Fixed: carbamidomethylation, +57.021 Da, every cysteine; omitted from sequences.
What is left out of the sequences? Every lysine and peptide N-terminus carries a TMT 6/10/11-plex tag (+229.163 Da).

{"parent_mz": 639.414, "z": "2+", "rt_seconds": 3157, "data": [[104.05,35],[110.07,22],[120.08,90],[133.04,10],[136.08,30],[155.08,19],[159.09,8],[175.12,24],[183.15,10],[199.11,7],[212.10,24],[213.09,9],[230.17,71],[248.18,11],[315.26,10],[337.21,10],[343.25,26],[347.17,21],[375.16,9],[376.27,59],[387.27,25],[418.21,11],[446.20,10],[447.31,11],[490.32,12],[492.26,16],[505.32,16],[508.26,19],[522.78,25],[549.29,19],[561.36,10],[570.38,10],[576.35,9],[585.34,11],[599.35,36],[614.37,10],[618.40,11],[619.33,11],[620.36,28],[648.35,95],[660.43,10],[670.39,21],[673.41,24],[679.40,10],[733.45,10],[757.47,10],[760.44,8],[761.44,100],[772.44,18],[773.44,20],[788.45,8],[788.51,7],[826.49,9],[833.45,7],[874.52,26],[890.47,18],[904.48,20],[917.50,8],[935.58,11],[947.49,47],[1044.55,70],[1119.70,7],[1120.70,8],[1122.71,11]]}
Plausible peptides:
  LFAVLEK - almost certain
Modifications: only the fixed ones
Cleavages seen: 6 of 6
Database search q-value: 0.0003
Taxon: Oceanidesulfovibrio marinus
Measured neutral mass: 1276.813 Da
Interpreted peaks:
ion	m/z
Imm-F	120.08
whole tag	230.17
y1	376.27
b1	343.25
y2	505.32
b2	490.32
y3	618.40
y6	935.58
a1	315.26
b4	660.43
b3	561.36
y5	788.51

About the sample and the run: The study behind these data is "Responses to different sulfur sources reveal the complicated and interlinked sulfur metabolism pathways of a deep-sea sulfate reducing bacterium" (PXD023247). This sample is of Oceanidesulfovibrio marinus origin. Sample details: run type: fraction series; strain: CS1; material: cells. The protease here was trypsin. Instrument: Q Exactive Plus; fragmentation: HCD.